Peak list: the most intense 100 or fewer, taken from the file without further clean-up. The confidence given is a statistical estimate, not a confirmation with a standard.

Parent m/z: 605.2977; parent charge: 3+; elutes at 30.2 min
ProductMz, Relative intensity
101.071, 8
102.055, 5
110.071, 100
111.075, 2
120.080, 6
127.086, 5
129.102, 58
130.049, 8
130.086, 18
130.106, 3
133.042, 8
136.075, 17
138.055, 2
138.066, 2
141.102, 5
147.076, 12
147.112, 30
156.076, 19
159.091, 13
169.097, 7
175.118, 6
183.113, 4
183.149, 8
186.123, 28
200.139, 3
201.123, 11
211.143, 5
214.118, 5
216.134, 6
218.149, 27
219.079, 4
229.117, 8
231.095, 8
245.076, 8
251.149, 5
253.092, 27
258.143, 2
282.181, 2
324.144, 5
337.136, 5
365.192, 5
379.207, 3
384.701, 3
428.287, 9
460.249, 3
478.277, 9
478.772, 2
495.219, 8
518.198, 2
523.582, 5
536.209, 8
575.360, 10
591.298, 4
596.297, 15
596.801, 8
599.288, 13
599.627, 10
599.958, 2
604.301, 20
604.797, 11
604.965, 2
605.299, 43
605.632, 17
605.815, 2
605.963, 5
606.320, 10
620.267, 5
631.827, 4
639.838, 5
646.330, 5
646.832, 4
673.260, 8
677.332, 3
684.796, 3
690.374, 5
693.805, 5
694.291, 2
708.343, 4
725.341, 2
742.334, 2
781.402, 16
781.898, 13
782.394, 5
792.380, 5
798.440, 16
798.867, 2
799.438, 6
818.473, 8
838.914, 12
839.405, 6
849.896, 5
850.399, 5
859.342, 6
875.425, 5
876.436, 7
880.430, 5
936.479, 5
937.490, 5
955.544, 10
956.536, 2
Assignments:
- 110.07: Imm-H
- 129.10: y1-H2O+
- 605.30: prec+++
- 147.11: y1+
- 253.09: b2+
- 218.15: y2+
- 130.09: y1-NH3+
- 605.63: prec+++ iso1
- 781.40: y13++
- 159.09: Imm-W
- 599.29: prec-H2O+++
- 781.90: y13++ iso1
- 838.91: y14++
- 201.12: y2-NH3+
- 599.63: prec-H2O+++ iso1
- 575.36: y5+
- 955.54: y8+
- 478.28: y8++
- 428.29: y4+
- 818.47: y7+
- 673.26: b6+
- 183.15: internal PI-CO
- 536.21: b5+
- 120.08: Imm-F
- 859.34: b7+
- 782.39: y13++ iso2
- 605.96: prec+++ iso2
- 337.14: b6++
- 102.06: Imm-E
- 690.37: y6+
- 639.84: y10++
- 620.27: b10++
- 211.14: internal PI
- 324.14: internal HW
- 693.81: b11++
- 200.14: y2-H2O+
- 130.11: y1-H2O+ iso1
- 684.80: b11-H2O++
- 798.87: b13++
- 599.96: prec-H2O+++ iso2
- 518.20: b5-H2O+
- 111.08: Imm-H iso1
- 282.18: internal PIA
- 742.33: b12++
Rank 1: HN(deam)GPEHWHKDFPIAK
How sure: 99%
Modifications: deamidation on N2
Formula: C84H116N24O22
Matched intensity: 60%
From protein: Carbonic anhydrase 2 (CA2, P00918)
Protein positions: 10-24
Precursor neutral mass: 1812.871 Da

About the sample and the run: Sample organism: Homo sapiens. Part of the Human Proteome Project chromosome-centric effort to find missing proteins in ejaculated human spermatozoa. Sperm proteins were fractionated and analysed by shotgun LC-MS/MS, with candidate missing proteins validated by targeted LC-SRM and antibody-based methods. Recorded for this sample: material: ejaculated spermatozoa. Proteolysis: trypsin. Peptides were fragmented with HCD.